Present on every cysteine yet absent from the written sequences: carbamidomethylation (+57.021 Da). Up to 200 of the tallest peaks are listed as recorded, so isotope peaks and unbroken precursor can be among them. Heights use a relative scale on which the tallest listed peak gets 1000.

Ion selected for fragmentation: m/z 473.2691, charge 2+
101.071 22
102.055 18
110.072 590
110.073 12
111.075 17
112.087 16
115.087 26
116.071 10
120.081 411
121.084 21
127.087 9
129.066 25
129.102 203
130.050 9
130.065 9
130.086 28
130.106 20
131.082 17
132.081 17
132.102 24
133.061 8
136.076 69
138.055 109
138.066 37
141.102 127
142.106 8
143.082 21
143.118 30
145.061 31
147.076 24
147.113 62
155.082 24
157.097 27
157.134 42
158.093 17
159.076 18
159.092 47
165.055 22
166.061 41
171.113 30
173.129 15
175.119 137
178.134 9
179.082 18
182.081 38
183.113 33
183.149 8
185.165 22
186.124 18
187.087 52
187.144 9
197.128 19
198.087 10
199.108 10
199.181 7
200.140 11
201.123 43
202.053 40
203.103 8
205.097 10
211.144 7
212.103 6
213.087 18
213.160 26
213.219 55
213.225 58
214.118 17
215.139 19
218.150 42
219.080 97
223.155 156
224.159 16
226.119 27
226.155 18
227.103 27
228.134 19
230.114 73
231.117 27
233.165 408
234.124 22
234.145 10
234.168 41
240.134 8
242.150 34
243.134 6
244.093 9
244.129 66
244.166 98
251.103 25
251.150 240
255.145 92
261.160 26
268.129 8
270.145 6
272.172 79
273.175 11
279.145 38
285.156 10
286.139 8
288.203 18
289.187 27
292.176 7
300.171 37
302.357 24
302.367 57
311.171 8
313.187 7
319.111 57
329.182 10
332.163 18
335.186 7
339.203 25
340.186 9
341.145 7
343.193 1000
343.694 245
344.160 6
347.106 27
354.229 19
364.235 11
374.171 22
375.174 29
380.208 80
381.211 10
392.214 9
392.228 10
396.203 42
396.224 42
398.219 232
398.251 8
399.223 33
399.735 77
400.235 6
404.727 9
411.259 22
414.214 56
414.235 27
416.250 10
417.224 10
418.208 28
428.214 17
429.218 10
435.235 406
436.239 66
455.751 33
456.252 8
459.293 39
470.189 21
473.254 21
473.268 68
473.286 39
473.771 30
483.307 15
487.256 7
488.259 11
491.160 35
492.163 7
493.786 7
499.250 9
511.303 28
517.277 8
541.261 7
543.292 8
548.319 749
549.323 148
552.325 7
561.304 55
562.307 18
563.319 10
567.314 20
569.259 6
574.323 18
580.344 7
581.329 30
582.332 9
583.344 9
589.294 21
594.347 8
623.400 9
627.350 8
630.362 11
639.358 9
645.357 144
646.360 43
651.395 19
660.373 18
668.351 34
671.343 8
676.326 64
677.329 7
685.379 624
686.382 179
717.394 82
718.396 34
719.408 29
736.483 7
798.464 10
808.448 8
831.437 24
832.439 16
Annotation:
110.072	H immonium
111.075	H immonium M+1
112.087	R-NH3 immonium
120.081	F immonium
121.084	F immonium M+1
136.076	Y immonium
158.093	y(1)-NH3
175.119	y(1)
223.155	IH-CO internal
224.159	IH-CO internal M+1
233.165	a(2)
234.168	a(2) M+1
251.150	IH internal
255.145	y(2)-NH3
261.160	b(2)
272.172	y(2)
273.175	y(2) M+1
343.193	y(5)²⁺
343.694	y(5)²⁺ M+1
364.235	IHL internal
380.208	b(3)-H2O
381.211	b(3)-H2O M+1
398.219	b(3)
399.223	b(3) M+1
399.735	y(6)²⁺
400.235	y(6)²⁺ M+1
414.214	HLY internal
417.224	y(3)-H2O
418.208	y(3)-NH3
435.235	y(3)
436.239	y(3) M+1
473.268	p²⁺
473.771	p²⁺ M+1
483.307	a(4)
511.303	b(4)
548.319	y(4)
549.323	y(4) M+1
668.351	y(5)-NH3
685.379	y(5)
686.382	y(5) M+1
798.464	y(6)
Proposed peptides: {"FIHLYPR": 0.99}
PTMs: none | Calculated monoisotopic mass: 944.5232 Da | Mass error: +0.4 ppm | Explained intensity: 62% | Bond coverage: 6 of 6 | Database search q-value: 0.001 | Residues the ladder does not order: none

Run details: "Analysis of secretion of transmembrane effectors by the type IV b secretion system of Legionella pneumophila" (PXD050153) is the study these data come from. The material is from Legionella pneumophila. Peptides were generated by digestion with trypsin. Setup: Q Exactive, HCD.